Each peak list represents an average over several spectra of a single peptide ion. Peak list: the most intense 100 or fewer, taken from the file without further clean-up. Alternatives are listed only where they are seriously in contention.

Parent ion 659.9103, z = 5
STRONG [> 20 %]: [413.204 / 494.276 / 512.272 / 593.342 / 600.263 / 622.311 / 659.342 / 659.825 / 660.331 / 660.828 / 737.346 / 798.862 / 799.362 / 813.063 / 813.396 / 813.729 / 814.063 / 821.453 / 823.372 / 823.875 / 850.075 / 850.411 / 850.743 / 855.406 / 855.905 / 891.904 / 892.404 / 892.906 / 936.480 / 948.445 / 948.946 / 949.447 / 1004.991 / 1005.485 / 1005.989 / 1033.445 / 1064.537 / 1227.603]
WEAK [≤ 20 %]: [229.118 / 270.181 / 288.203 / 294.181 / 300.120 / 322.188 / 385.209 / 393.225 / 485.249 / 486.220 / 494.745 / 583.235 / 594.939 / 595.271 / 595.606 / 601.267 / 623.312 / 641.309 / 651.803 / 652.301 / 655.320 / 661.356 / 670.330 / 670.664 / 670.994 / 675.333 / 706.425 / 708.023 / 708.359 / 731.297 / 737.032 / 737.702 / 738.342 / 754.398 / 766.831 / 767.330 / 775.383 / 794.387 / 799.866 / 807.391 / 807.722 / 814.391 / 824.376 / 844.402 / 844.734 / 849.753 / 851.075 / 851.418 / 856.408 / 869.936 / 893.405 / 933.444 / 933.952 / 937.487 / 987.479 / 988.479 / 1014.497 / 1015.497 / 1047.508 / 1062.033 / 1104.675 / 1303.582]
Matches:
1) IDEQNMQGGNSLLLHLDDWEHLDHYFR 0.99
Modifications: none; Theoretical neutral mass: 3294.5153 Da; Matched intensity: 47%; Bonds covered: 19 of 26; Order taken from the database: I1-D2, E3-Q4, G8-N10, W19-E20, F26-R27
What each peak is:
m/z 229.12: b2
m/z 322.19: y2
m/z 485.25: y3
m/z 486.22: b4
m/z 583.24: b5-NH3
m/z 594.94: y13+++
m/z 595.27: y13+++ isotope
m/z 595.61: y13+++ 2nd isotope
m/z 600.26: b5
m/z 601.27: b5 isotope
m/z 622.31: y4
m/z 623.31: y4 isotope
m/z 651.80: y9++
m/z 652.30: y9++ isotope
m/z 670.33: y15+++
m/z 670.66: y15+++ isotope
m/z 670.99: y15+++ 2nd isotope
m/z 708.02: y16+++
m/z 708.36: y16+++ isotope
m/z 731.30: b6
m/z 737.03: y17+++
m/z 737.35: y5
m/z 738.34: y5 isotope
m/z 766.83: y11++
m/z 767.33: y11++ isotope
m/z 813.06: y20+++
m/z 813.40: y20+++ isotope
m/z 813.73: y20+++ 2nd isotope
m/z 814.06: y20+++ 3rd isotope
m/z 823.37: y12++
m/z 823.88: y12++ isotope
m/z 824.38: y12++ 2nd isotope
m/z 850.41: y6
m/z 851.42: y6 isotope
m/z 891.90: y13++
m/z 892.40: y13++ isotope
m/z 892.91: y13++ 2nd isotope
m/z 893.41: y13++ 3rd isotope
m/z 948.45: y14++
m/z 948.95: y14++ isotope
m/z 949.45: y14++ 2nd isotope
m/z 987.48: y7
m/z 988.48: y7 isotope
m/z 1004.99: y15++
m/z 1005.49: y15++ isotope
m/z 1005.99: y15++ 2nd isotope

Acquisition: Material from Escherichia coli was analysed. The data were collected using HCD fragmentation.